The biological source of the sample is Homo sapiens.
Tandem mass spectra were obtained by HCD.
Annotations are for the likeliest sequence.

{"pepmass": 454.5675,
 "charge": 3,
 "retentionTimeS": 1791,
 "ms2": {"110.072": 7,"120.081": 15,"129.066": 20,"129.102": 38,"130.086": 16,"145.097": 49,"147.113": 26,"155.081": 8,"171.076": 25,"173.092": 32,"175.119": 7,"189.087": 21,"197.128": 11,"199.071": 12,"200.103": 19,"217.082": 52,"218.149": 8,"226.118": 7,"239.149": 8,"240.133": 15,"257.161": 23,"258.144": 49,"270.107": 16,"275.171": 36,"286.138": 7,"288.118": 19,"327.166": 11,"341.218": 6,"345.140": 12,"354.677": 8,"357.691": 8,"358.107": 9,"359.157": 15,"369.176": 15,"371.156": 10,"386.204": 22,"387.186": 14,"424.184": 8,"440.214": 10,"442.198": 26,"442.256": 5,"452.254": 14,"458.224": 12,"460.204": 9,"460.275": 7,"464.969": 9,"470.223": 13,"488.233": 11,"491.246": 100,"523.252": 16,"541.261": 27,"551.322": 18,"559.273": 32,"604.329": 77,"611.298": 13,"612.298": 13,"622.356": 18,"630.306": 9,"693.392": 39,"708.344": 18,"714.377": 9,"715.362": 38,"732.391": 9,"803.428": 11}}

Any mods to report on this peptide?
No, nothing to report.

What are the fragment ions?
* 147.113 = y1 +K
* 275.171 = y2 +Q
* 491.246 = y4 +SE
* 604.329 = y5 +I
* 732.391 = y6 +Q
* 803.428 = y7 +A
* 173.092 = b2 +TA
* 387.186 = b4 +VD
* 488.233 = b5 +T
* 559.273 = b6 +A
* 630.306 = b7 +A
* 129.102 = y1-18
* 130.086 = y1-17
* 257.161 = y2-18
* 258.144 = y2-17
* 386.204 = y3-18
* 714.377 = y6-18
* 715.362 = y6-17
* 357.691 = y6-18(2+)
* 155.081 = b2-18
* 369.176 = b4-18
* 470.223 = b5-18
* 541.261 = b6-18
* 612.298 = b7-18
* 145.097 = a2
* 189.087 = int(DT-28)
* 199.071 = int(DT-18)
* 200.103 = int(AQ)
* 217.082 = int(DT)
* 270.107 = int(DTA-18)
* 286.138 = int(AVD)
* 288.118 = int(DTA)
* 345.140 = int(SEQ)
* 359.157 = int(DTAA)
* 458.224 = int(QISE)

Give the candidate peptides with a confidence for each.
TAVDTAAQISEQK, secure, 98%

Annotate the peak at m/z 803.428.
m/z 803.428 corresponds to y7, i.e. the last 7 residues (AQISEQK), charge 1+.

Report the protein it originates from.
HLA class I histocompatibility antigen, alpha chain E (HLA-E, P13747), residues 155 to 167.